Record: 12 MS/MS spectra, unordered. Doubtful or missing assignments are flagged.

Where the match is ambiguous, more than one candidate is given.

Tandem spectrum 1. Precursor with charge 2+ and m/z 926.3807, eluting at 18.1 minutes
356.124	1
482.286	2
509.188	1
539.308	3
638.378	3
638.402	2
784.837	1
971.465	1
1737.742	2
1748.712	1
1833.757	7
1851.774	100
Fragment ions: 482.29 is y4 | 539.31 is y5 +G | 638.38 is y6 +V
Candidate: [Carbamidomethyl]-GGNDGC[Carbamidomethyl]YTC[Carbamidomethyl]GDVGHVAR
Estimated probability: 30%
Alternative assignments: anything else [70%]
Measured neutral mass: 1850.747 Da

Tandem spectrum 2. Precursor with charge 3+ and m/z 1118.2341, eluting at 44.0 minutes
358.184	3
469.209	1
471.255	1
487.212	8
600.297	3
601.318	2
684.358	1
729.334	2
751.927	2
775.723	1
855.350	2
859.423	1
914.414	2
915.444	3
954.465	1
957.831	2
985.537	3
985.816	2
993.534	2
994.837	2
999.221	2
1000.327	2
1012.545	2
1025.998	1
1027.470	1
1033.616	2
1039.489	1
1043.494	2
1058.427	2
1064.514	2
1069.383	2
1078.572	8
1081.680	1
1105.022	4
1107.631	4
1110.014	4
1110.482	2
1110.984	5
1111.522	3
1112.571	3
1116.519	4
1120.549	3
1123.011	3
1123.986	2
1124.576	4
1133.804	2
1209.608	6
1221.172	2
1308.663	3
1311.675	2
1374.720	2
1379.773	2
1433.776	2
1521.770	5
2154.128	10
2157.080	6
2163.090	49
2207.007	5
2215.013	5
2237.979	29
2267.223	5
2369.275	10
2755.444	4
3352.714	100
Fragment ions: 2154.13 is y22 | 2267.22 is y23 +I | 1433.78 is y29^2 | 487.21 is b4 | 600.30 is b5 +I | 729.33 is b6 +E | 914.41 is b8 +NA | 1112.57 is parent-NH3^3 | 3352.71 is parent
Candidate: [Acetyl]-SEVEIENAATIEGNTAADAPVTDAAVEKKPAAK
Estimated probability: 25%
Alternative assignments: anything else [75%]
Measured neutral mass: 3351.680 Da

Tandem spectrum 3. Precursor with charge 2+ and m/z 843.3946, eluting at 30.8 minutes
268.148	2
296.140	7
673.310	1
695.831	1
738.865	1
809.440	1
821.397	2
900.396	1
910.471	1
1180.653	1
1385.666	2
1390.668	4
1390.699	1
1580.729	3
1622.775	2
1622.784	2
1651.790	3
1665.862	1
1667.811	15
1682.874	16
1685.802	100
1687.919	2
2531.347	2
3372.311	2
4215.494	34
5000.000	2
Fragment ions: 1390.67 is y13 | 695.83 is y13^2 | 296.14 is b2 +[Carbamidomethyl]-HT
Candidate: [Carbamidomethyl]-HTPEGATLESDWSAK
Estimated probability: 20%
Alternative assignments: H[Carbamidomethyl]TPEGATLESDWSAK [15%]; anything else [65%]
These differ only in where the modification sits.
Measured neutral mass: 1684.775 Da

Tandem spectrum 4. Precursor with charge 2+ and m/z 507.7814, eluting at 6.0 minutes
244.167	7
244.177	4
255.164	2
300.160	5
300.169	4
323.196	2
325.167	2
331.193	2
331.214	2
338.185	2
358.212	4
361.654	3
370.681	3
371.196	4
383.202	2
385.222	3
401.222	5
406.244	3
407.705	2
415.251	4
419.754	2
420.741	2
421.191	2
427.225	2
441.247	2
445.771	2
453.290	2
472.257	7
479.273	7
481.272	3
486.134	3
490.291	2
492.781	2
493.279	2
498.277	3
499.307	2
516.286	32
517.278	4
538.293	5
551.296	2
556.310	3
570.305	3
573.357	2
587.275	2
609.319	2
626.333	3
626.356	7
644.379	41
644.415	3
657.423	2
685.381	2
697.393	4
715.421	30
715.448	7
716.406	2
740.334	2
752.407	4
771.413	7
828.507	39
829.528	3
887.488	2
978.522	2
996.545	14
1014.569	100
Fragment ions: 244.17 is y2 +PK | 331.19 is y3 +S | 516.29 is y5 +GQ | 644.38 is y6 +K | 715.42 is y7 +A | 358.21 is y7^2 | 828.51 is y8 +L | 479.27 is y9^2 +E | 300.16 is b3 +GEL | 371.20 is b4 +A | 556.31 is b6 +KG | 771.41 is b8 +QS | 441.25 is y4-H2O | 498.28 is y5-H2O | 626.36 is y6-H2O | 697.39 is y7-H2O | 406.24 is y8-NH3^2 | 481.27 is b5-H2O | 538.29 is b6-H2O | 1014.57 is parent | 385.22 is internal-AKGQ
Candidate: GELAKGQSPK
Estimated probability: 99%
Alternative assignments: none
Modifications: none | Theoretical neutral mass: 1013.5506 Da | Share of listed intensity explained: 71% | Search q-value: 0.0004 | Measured neutral mass: 1013.548 Da | Cleavage: one end was not made by the enzyme | Order not shown by the fragments: P9-K10

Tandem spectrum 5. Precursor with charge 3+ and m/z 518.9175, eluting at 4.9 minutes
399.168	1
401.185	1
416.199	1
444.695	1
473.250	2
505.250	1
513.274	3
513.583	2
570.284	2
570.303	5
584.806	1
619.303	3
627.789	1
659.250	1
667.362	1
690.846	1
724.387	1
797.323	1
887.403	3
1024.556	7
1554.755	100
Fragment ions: 473.25 is y5 | 570.30 is y6 +P | 667.36 is y7 +P | 724.39 is y8 +G | 570.28 is y12^2 | 627.79 is y13^2 +D | 416.20 is b4 | 444.70 is b9^2 | 399.17 is b4-NH3 | 1554.76 is parent
Candidate: GSRDN[Deamidated]GSRGPPPGSGR
Estimated probability: 80%
Alternative assignments: anything else [20%]
Measured neutral mass: 1553.731 Da

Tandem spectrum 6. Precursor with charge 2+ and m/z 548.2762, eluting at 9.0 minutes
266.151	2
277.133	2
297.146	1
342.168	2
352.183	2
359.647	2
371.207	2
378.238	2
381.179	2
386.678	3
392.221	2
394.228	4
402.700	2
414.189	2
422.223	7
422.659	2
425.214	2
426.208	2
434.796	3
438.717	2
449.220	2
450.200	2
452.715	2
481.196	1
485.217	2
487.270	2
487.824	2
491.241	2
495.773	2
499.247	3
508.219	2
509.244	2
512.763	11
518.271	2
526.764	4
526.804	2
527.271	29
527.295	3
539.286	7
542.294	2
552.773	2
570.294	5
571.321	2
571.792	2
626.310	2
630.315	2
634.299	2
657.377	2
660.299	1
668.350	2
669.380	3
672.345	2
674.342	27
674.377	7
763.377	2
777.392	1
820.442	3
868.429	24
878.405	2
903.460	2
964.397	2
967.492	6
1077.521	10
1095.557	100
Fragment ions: 527.27 is y5 | 674.34 is y6 +F | 868.43 is y7 +H[Carbamidomethyl] | 967.49 is y8 +V | 512.76 is y9^2 +G | 422.22 is b4 | 626.31 is b6 +FG | 763.38 is b7 +H | 426.21 is y7-NH3^2 | 1095.56 is parent
Candidate: AGVH[Carbamidomethyl]FGHGTR
Estimated probability: 90%
Alternative assignments: none
Modifications: carbamidomethylation on H4 | Theoretical neutral mass: 1094.5370 Da | Share of listed intensity explained: 62% | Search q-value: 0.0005 | Measured neutral mass: 1094.538 Da | Order not shown by the fragments: G8-R10

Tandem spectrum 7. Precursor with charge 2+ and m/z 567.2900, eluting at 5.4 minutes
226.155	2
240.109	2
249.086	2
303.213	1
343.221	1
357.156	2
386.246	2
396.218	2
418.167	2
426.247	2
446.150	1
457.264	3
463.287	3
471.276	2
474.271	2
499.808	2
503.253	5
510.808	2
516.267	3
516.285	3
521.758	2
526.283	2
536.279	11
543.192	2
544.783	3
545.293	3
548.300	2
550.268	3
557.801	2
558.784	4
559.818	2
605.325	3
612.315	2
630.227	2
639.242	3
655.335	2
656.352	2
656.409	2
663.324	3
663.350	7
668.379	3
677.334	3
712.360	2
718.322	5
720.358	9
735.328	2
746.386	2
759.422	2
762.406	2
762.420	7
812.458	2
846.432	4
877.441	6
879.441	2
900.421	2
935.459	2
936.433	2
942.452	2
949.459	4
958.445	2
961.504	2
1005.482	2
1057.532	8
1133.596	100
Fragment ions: 303.21 is y2 +KR | 548.30 is y4 +MN | 663.32 is y5 +D | 762.41 is y6 +V | 1005.48 is y8 +AD[Carbamidomethyl] | 942.45 is b8-NH3 | 558.78 is parent-NH3^2
Candidate: KAD[Carbamidomethyl]VDMNKR
Estimated probability: 20%
Alternative assignments: KADVDM[Carbamidomethyl]NKR [10%]; anything else [70%]
These differ only in where the modification sits.
Measured neutral mass: 1132.565 Da

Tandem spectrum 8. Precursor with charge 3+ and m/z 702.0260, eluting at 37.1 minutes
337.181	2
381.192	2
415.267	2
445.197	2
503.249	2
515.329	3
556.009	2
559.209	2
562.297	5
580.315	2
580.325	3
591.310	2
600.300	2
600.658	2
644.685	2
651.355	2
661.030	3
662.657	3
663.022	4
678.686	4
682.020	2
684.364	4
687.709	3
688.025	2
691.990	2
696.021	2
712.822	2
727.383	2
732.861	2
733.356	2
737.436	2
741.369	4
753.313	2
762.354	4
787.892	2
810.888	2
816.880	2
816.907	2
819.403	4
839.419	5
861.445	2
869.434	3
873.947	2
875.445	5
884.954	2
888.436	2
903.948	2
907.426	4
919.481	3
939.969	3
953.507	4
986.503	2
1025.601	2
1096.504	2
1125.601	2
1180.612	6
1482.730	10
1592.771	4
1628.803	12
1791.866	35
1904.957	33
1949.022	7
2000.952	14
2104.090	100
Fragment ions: 580.32 is y5 | 986.50 is y8 +YSR | 562.30 is y9^2 +H | 1180.61 is y10 +G | 741.37 is y13^2 +DSV | 1628.80 is y14 +F | 1791.87 is y15 +Y | 1904.96 is y16 +L | 1949.02 is b17 | 732.86 is y13-NH3^2 | 696.02 is parent-H2O^3 | 2104.09 is parent | 381.19 is internal-SVGH
Candidate: AKLYFDSVGHYSRPDVLH
Estimated probability: 90%
Alternative assignments: none
Modifications: none | Theoretical neutral mass: 2103.0538 Da | Share of listed intensity explained: 58% | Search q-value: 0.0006 | Measured neutral mass: 2103.056 Da | Cleavage: one end was not made by the enzyme | Order not shown by the fragments: A1-K2, D6-V8, Y11-R13, P14-L17

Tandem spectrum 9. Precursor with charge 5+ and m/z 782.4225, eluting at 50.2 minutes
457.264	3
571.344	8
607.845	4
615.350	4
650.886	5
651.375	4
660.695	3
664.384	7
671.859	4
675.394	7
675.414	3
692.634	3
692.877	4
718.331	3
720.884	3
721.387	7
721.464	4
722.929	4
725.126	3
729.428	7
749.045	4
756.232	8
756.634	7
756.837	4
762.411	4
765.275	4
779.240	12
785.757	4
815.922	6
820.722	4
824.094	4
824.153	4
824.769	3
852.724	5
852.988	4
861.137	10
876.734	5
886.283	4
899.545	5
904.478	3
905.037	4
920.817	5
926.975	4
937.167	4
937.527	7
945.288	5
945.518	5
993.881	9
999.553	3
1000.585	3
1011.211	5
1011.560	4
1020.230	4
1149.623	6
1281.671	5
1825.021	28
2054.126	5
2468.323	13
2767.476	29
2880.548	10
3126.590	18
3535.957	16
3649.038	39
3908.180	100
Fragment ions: no ion series assigned
Candidate: unidentified
Measured neutral mass: 3907.076 Da

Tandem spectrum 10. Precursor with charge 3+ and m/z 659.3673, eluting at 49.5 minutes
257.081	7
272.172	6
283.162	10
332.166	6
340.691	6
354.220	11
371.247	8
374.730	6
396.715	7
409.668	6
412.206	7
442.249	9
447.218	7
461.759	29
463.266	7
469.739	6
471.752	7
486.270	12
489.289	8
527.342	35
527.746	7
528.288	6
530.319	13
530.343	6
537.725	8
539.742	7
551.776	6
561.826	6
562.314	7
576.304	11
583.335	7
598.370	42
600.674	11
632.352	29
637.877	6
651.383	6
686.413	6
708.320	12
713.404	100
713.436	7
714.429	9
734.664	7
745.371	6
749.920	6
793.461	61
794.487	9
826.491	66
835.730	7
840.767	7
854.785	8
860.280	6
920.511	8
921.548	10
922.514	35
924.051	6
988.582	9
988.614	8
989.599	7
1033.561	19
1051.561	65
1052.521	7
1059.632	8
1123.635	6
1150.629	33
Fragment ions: 272.17 is y2 +PR | 371.25 is y3 +V | 527.34 is y5 +GV | 598.37 is y6 +A | 713.40 is y7 +D | 826.49 is y8 +I | 486.27 is b4 | 583.34 is b5 +P | 340.69 is b6^2 +P | 793.46 is b7 +I | 922.51 is b8 +E | 461.76 is b8^2 | 1051.56 is b9 +E | 1150.63 is b10 +V | 632.35 is b11^2 +I | 354.22 is y3-NH3 | 283.16 is b5-H2O^2 | 1033.56 is b9-H2O | 745.37 is b14-NH3^2
Candidate: IERSPPIEEVIDAGVVPR
Estimated probability: 99%
Alternative assignments: none
Modifications: none | Theoretical neutral mass: 1975.0738 Da | Share of listed intensity explained: 63% | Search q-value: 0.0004 | Measured neutral mass: 1975.080 Da | Cleavage: one end was not made by the enzyme | Order not shown by the fragments: I1-S4, G14-V15, P17-R18

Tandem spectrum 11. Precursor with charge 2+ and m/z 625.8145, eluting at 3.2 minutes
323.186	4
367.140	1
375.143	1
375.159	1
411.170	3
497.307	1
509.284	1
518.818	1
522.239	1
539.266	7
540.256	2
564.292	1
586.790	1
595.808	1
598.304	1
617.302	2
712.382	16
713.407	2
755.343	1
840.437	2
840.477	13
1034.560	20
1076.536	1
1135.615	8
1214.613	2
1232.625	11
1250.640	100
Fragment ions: 712.38 is y6 | 840.48 is y7 +K | 1034.56 is y8 +H[Carbamidomethyl] | 1135.62 is y9 +T | 411.17 is b3 +DTH[Carbamidomethyl] | 539.27 is b4 +K | 755.34 is b6 +SE | 1076.54 is b9 +IAH | 522.24 is b4-NH3 | 617.30 is parent-NH3^2 | 1250.64 is parent
Candidate: DTH[Carbamidomethyl]KSEIAHR
Estimated probability: 75%
Alternative assignments: anything else [25%]
Measured neutral mass: 1249.614 Da

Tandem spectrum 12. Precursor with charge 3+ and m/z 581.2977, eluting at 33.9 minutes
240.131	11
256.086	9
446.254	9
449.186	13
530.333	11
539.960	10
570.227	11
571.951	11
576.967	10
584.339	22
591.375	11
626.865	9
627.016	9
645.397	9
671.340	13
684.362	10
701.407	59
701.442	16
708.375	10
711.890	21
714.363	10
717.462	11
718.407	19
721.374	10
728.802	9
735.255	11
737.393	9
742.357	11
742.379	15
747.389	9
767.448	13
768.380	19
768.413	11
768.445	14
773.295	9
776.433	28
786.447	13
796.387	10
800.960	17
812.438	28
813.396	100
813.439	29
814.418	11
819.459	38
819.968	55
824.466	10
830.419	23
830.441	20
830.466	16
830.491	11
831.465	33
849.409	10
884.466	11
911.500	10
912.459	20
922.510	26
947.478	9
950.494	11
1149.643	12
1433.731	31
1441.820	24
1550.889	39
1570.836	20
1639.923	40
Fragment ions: 530.33 is y4 | 701.41 is y6 +GN | 830.44 is y7 +E | 814.42 is y14^2 | 742.36 is b6 | 813.40 is b7 +A | 912.46 is b8 +V | 684.36 is y6-NH3 | 812.44 is y7-H2O | 911.50 is y8-H2O | 884.47 is a8 | 813.44 is y7-H2O+i
Candidate: NE[Carbamidomethyl]GRDLAVEGNEIIR
Estimated probability: 20%
Alternative assignments: NEGRD[Carbamidomethyl]LAVEGNEIIR [15%]; [Carbamidomethyl]-NEGRDLAVEGNEIIR [5%]; anything else [60%]
These differ only in where the modification sits.
Measured neutral mass: 1740.871 Da

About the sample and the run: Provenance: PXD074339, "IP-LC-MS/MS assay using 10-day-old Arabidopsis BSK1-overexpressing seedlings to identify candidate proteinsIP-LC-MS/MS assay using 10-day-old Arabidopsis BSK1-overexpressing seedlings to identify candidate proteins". Derived from Arabidopsis thaliana. The study seeks proteins that interact with the kinase BSK1 in Arabidopsis. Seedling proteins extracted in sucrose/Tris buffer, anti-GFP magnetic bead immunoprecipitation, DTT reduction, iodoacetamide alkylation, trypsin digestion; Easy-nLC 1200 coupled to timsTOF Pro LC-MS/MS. The sample: material: seedlings; time: 10 days; extract: anti-GFP immunoprecipitation. Digestion was done with trypsin. Acquisition details: instrument timsTOF Pro, fragmentation CID.